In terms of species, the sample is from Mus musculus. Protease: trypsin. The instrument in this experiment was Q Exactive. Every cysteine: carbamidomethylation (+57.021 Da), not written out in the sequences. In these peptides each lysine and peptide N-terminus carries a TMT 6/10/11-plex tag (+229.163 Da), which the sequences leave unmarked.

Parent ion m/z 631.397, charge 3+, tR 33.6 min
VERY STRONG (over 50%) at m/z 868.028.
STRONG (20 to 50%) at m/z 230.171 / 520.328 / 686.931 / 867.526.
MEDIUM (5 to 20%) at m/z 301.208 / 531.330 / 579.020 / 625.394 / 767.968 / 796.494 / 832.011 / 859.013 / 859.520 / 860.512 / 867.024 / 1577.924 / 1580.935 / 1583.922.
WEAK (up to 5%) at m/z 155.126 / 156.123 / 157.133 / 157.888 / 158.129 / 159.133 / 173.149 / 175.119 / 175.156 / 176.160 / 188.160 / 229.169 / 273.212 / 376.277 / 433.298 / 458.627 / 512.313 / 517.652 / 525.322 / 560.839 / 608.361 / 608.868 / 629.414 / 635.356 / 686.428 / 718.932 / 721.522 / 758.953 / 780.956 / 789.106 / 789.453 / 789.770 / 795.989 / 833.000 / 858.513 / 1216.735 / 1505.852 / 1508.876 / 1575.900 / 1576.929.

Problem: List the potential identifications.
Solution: AGGKAGKDSGK - 0.99

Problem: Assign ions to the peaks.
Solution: 376.277 y(1) | 433.298 y(2) | 520.328 y(3) | 635.356 y(4) | 525.322 y(6) 2+ | 560.839 y(7) 2+ | 796.494 y(10) 2+ | 531.330 y(10) 3+ | 301.208 b(1) | 629.414 b(7) 2+ | 686.931 b(8) 2+ | 758.953 b(10) 2+ | 273.212 a(1) | 625.394 precursor-H2O 3+ | 230.171 tag ion